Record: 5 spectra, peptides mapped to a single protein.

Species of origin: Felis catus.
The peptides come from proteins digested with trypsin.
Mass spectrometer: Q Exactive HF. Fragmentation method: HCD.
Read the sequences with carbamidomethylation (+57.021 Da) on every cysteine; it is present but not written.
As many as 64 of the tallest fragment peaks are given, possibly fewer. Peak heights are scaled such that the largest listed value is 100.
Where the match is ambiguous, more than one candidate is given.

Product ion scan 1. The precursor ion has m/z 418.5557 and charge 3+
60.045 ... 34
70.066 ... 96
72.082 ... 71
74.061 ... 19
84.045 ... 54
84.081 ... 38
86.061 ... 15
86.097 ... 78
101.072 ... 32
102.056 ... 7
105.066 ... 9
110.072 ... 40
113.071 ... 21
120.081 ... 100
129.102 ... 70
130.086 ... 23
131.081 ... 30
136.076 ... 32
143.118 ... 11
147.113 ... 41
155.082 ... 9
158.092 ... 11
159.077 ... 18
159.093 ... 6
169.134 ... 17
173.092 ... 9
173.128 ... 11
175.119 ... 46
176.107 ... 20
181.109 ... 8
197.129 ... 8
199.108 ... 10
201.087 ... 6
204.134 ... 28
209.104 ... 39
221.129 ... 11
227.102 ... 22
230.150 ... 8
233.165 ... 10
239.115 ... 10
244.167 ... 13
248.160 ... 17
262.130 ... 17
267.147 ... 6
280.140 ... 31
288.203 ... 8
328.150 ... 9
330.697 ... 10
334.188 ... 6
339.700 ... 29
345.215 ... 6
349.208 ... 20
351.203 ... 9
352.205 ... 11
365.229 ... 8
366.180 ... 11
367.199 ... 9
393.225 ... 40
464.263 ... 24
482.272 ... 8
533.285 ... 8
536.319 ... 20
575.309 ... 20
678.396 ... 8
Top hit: HAALASQPETTK (0.99)
Fragment assignments:
60.045 ... 34 = Imm-S
70.066 ... 96 = Imm-P
72.082 ... 71 = unassigned
74.061 ... 19 = y1++
84.045 ... 54 = Imm-E-H2O
84.081 ... 38 = Imm-K-NH3
86.061 ... 15 = unassigned
86.097 ... 78 = Imm-L/I
101.072 ... 32 = Imm-Q
102.056 ... 7 = Imm-E
105.066 ... 9 = unassigned
110.072 ... 40 = Imm-H
113.071 ... 21 = unassigned
120.081 ... 100 = unassigned
129.102 ... 70 = y1-H2O
130.086 ... 23 = y1-NH3
131.081 ... 30 = unassigned
136.076 ... 32 = unassigned
143.118 ... 11 = unassigned
147.113 ... 41 = y1
155.082 ... 9 = unassigned
158.092 ... 11 = unassigned
159.077 ... 18 = unassigned
159.093 ... 6 = unassigned
169.134 ... 17 = unassigned
173.092 ... 9 = unassigned
173.128 ... 11 = unassigned
175.119 ... 46 = unassigned
176.107 ... 20 = unassigned
181.109 ... 8 = a2
197.129 ... 8 = unassigned
199.108 ... 10 = unassigned
201.087 ... 6 = unassigned
204.134 ... 28 = unassigned
209.104 ... 39 = b2
221.129 ... 11 = unassigned
227.102 ... 22 = unassigned
230.150 ... 8 = y2-H2O
233.165 ... 10 = unassigned
239.115 ... 10 = unassigned
244.167 ... 13 = unassigned
248.160 ... 17 = y2
262.130 ... 17 = b3-H2O
267.147 ... 6 = b6-H2O++
280.140 ... 31 = b3
288.203 ... 8 = unassigned
328.150 ... 9 = int(PET)
330.697 ... 10 = unassigned
334.188 ... 6 = unassigned
339.700 ... 29 = unassigned
345.215 ... 6 = unassigned
349.208 ... 20 = y3
351.203 ... 9 = unassigned
352.205 ... 11 = unassigned
365.229 ... 8 = a4
366.180 ... 11 = unassigned
367.199 ... 9 = unassigned
393.225 ... 40 = b4
464.263 ... 24 = b5
482.272 ... 8 = unassigned
533.285 ... 8 = b6-H2O
536.319 ... 20 = unassigned
575.309 ... 20 = y5
678.396 ... 8 = unassigned

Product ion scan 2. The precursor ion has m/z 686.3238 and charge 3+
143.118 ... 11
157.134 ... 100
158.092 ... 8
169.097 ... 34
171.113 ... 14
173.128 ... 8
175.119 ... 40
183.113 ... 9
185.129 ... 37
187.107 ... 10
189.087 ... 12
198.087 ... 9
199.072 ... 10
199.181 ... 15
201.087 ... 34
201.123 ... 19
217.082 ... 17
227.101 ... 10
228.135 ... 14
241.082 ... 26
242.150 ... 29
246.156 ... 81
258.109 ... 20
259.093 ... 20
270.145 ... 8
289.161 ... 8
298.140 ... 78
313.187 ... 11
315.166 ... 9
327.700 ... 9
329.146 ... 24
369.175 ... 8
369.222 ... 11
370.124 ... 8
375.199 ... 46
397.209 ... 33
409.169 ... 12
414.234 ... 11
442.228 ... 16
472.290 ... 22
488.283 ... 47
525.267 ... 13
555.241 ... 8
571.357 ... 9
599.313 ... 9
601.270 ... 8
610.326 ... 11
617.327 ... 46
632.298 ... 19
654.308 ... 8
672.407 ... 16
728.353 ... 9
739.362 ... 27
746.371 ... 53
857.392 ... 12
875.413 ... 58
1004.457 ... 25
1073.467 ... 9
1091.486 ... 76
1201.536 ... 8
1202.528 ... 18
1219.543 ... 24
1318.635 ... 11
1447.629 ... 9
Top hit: AIGAEPAEVQSEEEEIEAR (0.99)
Fragment assignments:
143.118 ... 11 = int(IG-CO)
157.134 ... 100 = a2
158.092 ... 8 = y1-NH3
169.097 ... 34 = int(PA)
171.113 ... 14 = int(IG)
173.128 ... 8 = unassigned
175.119 ... 40 = y1
183.113 ... 9 = unassigned
185.129 ... 37 = b2
187.107 ... 10 = unassigned
189.087 ... 12 = int(SE-CO)
198.087 ... 9 = unassigned
199.072 ... 10 = int(SE-H2O)
199.181 ... 15 = unassigned
201.087 ... 34 = int(AE)
201.123 ... 19 = unassigned
217.082 ... 17 = int(SE)
227.101 ... 10 = int(EP)
228.135 ... 14 = int(VQ)
241.082 ... 26 = int(EE-H2O)
242.150 ... 29 = b3
246.156 ... 81 = y2
258.109 ... 20 = int(GAE)
259.093 ... 20 = int(EE)
270.145 ... 8 = unassigned
289.161 ... 8 = unassigned
298.140 ... 78 = int(AEP)
313.187 ... 11 = b4
315.166 ... 9 = int(VQS)
327.700 ... 9 = unassigned
329.146 ... 24 = unassigned
369.175 ... 8 = int(AEPA)
369.222 ... 11 = unassigned
370.124 ... 8 = unassigned
375.199 ... 46 = y3
397.209 ... 33 = int(PAEV)
409.169 ... 12 = unassigned
414.234 ... 11 = a5
442.228 ... 16 = b5
472.290 ... 22 = unassigned
488.283 ... 47 = y4
525.267 ... 13 = int(PAEVQ)
555.241 ... 8 = unassigned
571.357 ... 9 = unassigned
599.313 ... 9 = y5-H2O
601.270 ... 8 = y10-H2O++
610.326 ... 11 = b7
617.327 ... 46 = y5
632.298 ... 19 = unassigned
654.308 ... 8 = unassigned
672.407 ... 16 = unassigned
728.353 ... 9 = y6-H2O
739.362 ... 27 = b8
746.371 ... 53 = y6
857.392 ... 12 = unassigned
875.413 ... 58 = y7
1004.457 ... 25 = y8
1073.467 ... 9 = y9-H2O
1091.486 ... 76 = y9
1201.536 ... 8 = y10-H2O
1202.528 ... 18 = y10-NH3
1219.543 ... 24 = y10
1318.635 ... 11 = unassigned
1447.629 ... 9 = unassigned

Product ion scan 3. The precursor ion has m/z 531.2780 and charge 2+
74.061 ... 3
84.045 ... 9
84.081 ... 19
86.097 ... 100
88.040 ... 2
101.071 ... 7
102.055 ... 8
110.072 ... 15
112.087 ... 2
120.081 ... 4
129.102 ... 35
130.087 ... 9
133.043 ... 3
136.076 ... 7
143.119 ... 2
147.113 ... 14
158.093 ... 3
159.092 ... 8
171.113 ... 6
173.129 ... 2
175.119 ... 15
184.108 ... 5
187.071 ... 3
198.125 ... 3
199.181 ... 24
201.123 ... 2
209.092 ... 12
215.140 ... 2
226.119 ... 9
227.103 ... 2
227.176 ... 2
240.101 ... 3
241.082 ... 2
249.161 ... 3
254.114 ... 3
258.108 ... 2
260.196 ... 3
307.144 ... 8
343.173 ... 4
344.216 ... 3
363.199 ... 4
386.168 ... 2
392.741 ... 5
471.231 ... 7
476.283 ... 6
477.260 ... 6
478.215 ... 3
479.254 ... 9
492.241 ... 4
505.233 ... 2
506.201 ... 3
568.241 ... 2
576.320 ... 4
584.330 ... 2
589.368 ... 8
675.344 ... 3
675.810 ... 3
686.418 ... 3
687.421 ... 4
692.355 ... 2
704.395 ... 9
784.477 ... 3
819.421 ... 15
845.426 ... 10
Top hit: NKDDLTLSR (0.98)
Fragment assignments:
74.061 ... 3 = Imm-T
84.045 ... 9 = unassigned
84.081 ... 19 = Imm-K-NH3
86.097 ... 100 = Imm-L/I
88.040 ... 2 = Imm-D
101.071 ... 7 = unassigned
102.055 ... 8 = unassigned
110.072 ... 15 = unassigned
112.087 ... 2 = Imm-R-NH3
120.081 ... 4 = unassigned
129.102 ... 35 = unassigned
130.087 ... 9 = unassigned
133.043 ... 3 = unassigned
136.076 ... 7 = unassigned
143.119 ... 2 = unassigned
147.113 ... 14 = unassigned
158.093 ... 3 = y1-NH3
159.092 ... 8 = unassigned
171.113 ... 6 = unassigned
173.129 ... 2 = unassigned
175.119 ... 15 = y1
184.108 ... 5 = unassigned
187.071 ... 3 = unassigned
198.125 ... 3 = unassigned
199.181 ... 24 = unassigned
201.123 ... 2 = unassigned
209.092 ... 12 = unassigned
215.140 ... 2 = unassigned
226.119 ... 9 = b2-NH3
227.103 ... 2 = unassigned
227.176 ... 2 = unassigned
240.101 ... 3 = unassigned
241.082 ... 2 = unassigned
249.161 ... 3 = unassigned
254.114 ... 3 = unassigned
258.108 ... 2 = unassigned
260.196 ... 3 = unassigned
307.144 ... 8 = unassigned
343.173 ... 4 = unassigned
344.216 ... 3 = unassigned
363.199 ... 4 = unassigned
386.168 ... 2 = unassigned
392.741 ... 5 = unassigned
471.231 ... 7 = unassigned
476.283 ... 6 = y4
477.260 ... 6 = unassigned
478.215 ... 3 = unassigned
479.254 ... 9 = unassigned
492.241 ... 4 = unassigned
505.233 ... 2 = unassigned
506.201 ... 3 = unassigned
568.241 ... 2 = unassigned
576.320 ... 4 = unassigned
584.330 ... 2 = unassigned
589.368 ... 8 = y5
675.344 ... 3 = unassigned
675.810 ... 3 = unassigned
686.418 ... 3 = unassigned
687.421 ... 4 = unassigned
692.355 ... 2 = unassigned
704.395 ... 9 = y6
784.477 ... 3 = unassigned
819.421 ... 15 = y7
845.426 ... 10 = unassigned

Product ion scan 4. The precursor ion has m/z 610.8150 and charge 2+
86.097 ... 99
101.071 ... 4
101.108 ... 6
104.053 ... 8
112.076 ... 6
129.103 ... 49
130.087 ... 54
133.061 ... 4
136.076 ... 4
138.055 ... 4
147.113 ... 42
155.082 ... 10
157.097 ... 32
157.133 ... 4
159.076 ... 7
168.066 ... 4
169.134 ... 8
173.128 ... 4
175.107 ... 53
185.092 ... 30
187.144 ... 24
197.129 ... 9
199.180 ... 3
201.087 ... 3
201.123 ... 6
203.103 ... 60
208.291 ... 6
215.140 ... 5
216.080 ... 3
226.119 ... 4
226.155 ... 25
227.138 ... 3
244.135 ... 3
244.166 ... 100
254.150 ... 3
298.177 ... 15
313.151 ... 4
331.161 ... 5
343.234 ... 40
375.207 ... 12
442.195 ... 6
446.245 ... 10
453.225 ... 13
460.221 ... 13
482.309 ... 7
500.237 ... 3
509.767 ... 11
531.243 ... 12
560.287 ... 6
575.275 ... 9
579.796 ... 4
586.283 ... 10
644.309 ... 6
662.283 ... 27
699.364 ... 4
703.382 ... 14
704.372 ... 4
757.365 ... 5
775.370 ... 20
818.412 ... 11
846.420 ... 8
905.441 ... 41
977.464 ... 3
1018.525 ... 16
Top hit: TTISDKEAMPK (0.99)
Fragment assignments:
86.097 ... 99 = Imm-L/I
101.071 ... 4 = unassigned
101.108 ... 6 = Imm-K
104.053 ... 8 = Imm-M
112.076 ... 6 = unassigned
129.103 ... 49 = y1-H2O
130.087 ... 54 = y1-NH3
133.061 ... 4 = unassigned
136.076 ... 4 = unassigned
138.055 ... 4 = unassigned
147.113 ... 42 = y1
155.082 ... 10 = unassigned
157.097 ... 32 = unassigned
157.133 ... 4 = unassigned
159.076 ... 7 = unassigned
168.066 ... 4 = unassigned
169.134 ... 8 = unassigned
173.128 ... 4 = int(IS-CO)
175.107 ... 53 = a2
185.092 ... 30 = b2-H2O
187.144 ... 24 = int(TI-CO)
197.129 ... 9 = int(TI-H2O)
199.180 ... 3 = unassigned
201.087 ... 3 = int(EA)
201.123 ... 6 = int(IS)
203.103 ... 60 = b2
208.291 ... 6 = unassigned
215.140 ... 5 = int(TI)
216.080 ... 3 = unassigned
226.119 ... 4 = unassigned
226.155 ... 25 = y2-H2O
227.138 ... 3 = y2-NH3
244.135 ... 3 = unassigned
244.166 ... 100 = y2
254.150 ... 3 = unassigned
298.177 ... 15 = b3-H2O
313.151 ... 4 = int(SDK-H2O)
331.161 ... 5 = int(SDK)
343.234 ... 40 = unassigned
375.207 ... 12 = y3
442.195 ... 6 = unassigned
446.245 ... 10 = y4
453.225 ... 13 = y8++
460.221 ... 13 = int(KEAM)
482.309 ... 7 = unassigned
500.237 ... 3 = b5-H2O
509.767 ... 11 = y9++
531.243 ... 12 = unassigned
560.287 ... 6 = y10++
575.275 ... 9 = unassigned
579.796 ... 4 = unassigned
586.283 ... 10 = unassigned
644.309 ... 6 = unassigned
662.283 ... 27 = unassigned
699.364 ... 4 = unassigned
703.382 ... 14 = y6
704.372 ... 4 = unassigned
757.365 ... 5 = unassigned
775.370 ... 20 = unassigned
818.412 ... 11 = y7
846.420 ... 8 = b8
905.441 ... 41 = y8
977.464 ... 3 = b9
1018.525 ... 16 = y9

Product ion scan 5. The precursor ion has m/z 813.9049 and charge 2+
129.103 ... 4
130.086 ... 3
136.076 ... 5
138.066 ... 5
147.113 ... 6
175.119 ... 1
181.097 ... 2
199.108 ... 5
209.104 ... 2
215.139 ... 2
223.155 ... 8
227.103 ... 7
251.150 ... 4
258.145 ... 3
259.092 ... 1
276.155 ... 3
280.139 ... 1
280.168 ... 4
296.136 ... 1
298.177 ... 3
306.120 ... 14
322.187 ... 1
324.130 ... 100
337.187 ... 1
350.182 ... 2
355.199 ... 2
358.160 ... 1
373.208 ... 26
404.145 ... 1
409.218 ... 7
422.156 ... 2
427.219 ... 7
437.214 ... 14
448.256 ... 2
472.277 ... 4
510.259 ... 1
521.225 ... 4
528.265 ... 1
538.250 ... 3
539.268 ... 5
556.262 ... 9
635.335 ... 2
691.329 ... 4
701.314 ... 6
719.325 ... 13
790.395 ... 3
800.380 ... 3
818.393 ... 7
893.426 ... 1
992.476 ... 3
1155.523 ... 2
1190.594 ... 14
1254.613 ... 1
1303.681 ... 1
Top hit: DAHIPTVEEYVPEK (0.99)
Fragment assignments:
129.103 ... 4 = y1-H2O
130.086 ... 3 = y1-NH3
136.076 ... 5 = Imm-Y
138.066 ... 5 = unassigned
147.113 ... 6 = y1
175.119 ... 1 = unassigned
181.097 ... 2 = int(PT-H2O)
199.108 ... 5 = int(PT)
209.104 ... 2 = int(AH)
215.139 ... 2 = unassigned
223.155 ... 8 = int(HI-CO)
227.103 ... 7 = int(PE)
251.150 ... 4 = int(HI)
258.145 ... 3 = y2-H2O
259.092 ... 1 = int(EE)
276.155 ... 3 = y2
280.139 ... 1 = unassigned
280.168 ... 4 = int(PTV-H2O)
296.136 ... 1 = a3
298.177 ... 3 = int(PTV)
306.120 ... 14 = b3-H2O
322.187 ... 1 = int(AHI)
324.130 ... 100 = b3
337.187 ... 1 = unassigned
350.182 ... 2 = unassigned
355.199 ... 2 = y3-H2O
358.160 ... 1 = int(VEE)
373.208 ... 26 = y3
404.145 ... 1 = int(EEY-H2O)
409.218 ... 7 = a4
422.156 ... 2 = int(EEY)
427.219 ... 7 = int(PTVE)
437.214 ... 14 = b4
448.256 ... 2 = unassigned
472.277 ... 4 = y4
510.259 ... 1 = unassigned
521.225 ... 4 = int(VEEY)
528.265 ... 1 = unassigned
538.250 ... 3 = unassigned
539.268 ... 5 = unassigned
556.262 ... 9 = int(PTVEE)
635.335 ... 2 = y5
691.329 ... 4 = unassigned
701.314 ... 6 = unassigned
719.325 ... 13 = int(PTVEEY)
790.395 ... 3 = unassigned
800.380 ... 3 = unassigned
818.393 ... 7 = unassigned
893.426 ... 1 = y7
992.476 ... 3 = b9
1155.523 ... 2 = b10
1190.594 ... 14 = y10
1254.613 ... 1 = unassigned
1303.681 ... 1 = y11

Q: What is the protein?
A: Microtubule-associated protein (MAP2, A0ABI7YUH5).